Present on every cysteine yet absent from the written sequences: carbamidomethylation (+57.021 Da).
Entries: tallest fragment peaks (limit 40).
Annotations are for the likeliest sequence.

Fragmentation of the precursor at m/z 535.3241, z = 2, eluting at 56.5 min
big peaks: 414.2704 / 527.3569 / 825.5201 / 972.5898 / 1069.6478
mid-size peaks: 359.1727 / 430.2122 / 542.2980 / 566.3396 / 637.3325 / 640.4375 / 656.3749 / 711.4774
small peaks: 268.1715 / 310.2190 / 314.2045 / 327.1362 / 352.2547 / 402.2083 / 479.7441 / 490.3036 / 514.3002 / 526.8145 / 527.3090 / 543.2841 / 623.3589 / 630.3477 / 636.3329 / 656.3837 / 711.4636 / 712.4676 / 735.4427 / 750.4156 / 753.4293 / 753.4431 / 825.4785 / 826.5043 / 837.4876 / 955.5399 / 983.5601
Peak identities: y4 414.2704, y5 +L 527.3569, y6 +I 640.4375, y7 +A 711.4774, y8 +N 825.5201, y9 +F 972.5898, b3 +PFN 359.1727, b4 +A 430.2122, b5 +I 543.2841, b6 +L 656.3749, b7 +P 753.4293, parent-NH3 2+ 526.8145, parent 1069.6478
Proposed sequence: PFNAILPVAK
Match confidence: near certain, 99%
Modified residues: none
Formula: C52H84N12O12
Precursor error: +0.4 ppm
Share of listed intensity explained: 66%
Bond coverage: 7 of 9
Protein match: Uncharacterized protein (D1632_11750, A0A3M7L6T1)
Residues whose order the peaks leave open: V8-K10

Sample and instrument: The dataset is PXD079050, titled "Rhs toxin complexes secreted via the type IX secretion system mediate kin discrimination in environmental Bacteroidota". Derived from Chryseobacterium nematophagum. Sample conditions: material: culture supernatant (secreted proteins); time: overnight culture; extract: TCA precipitation. Digestion was done with trypsin. Spectra were acquired on timsTOF HT.